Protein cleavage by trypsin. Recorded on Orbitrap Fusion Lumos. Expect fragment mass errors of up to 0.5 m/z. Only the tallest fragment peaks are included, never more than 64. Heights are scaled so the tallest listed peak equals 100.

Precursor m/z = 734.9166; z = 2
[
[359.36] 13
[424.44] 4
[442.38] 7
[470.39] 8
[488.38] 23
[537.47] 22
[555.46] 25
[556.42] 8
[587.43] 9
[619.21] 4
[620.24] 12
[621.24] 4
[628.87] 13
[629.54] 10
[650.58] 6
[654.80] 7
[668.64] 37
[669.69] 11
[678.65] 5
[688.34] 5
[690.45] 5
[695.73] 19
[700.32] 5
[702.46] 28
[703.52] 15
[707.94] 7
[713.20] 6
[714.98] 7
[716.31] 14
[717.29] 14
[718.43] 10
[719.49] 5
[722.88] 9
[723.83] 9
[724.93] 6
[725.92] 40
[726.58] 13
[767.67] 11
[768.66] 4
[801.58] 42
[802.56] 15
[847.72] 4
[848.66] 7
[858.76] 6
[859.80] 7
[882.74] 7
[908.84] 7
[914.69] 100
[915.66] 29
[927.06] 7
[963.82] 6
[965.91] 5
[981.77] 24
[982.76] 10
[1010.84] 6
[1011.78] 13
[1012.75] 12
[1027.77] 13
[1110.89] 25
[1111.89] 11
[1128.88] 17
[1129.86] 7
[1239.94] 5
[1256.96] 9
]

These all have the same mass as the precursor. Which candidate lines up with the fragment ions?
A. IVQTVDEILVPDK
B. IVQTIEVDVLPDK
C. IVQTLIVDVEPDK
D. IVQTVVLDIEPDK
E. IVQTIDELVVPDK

Answer: C

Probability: 99%
Matched peaks:
m/z 914.69: y8
m/z 801.58: y7
m/z 725.92: parent-H2O²⁺
m/z 668.64: b6
m/z 915.66: y8 isotope
m/z 702.46: y6
m/z 1110.89: b10
m/z 555.46: b5
m/z 981.77: b9
m/z 488.38: y4
m/z 537.47: b5-H2O
m/z 1128.88: y10
m/z 802.56: y7 isotope
m/z 703.52: y6 isotope
m/z 359.36: y3
m/z 1027.77: y9
m/z 767.67: b7
m/z 1111.89: b10 isotope
m/z 669.69: b6 isotope
m/z 982.76: b9 isotope
m/z 587.43: y5
m/z 1256.96: y11
m/z 556.42: b5 isotope
m/z 470.39: y4-H2O
m/z 882.74: b8
m/z 442.38: b4
m/z 1129.86: y10 isotope
m/z 650.58: b6-H2O
m/z 963.82: b9-H2O
m/z 678.65: y12²⁺
m/z 768.66: b7 isotope
m/z 424.44: b4-H2O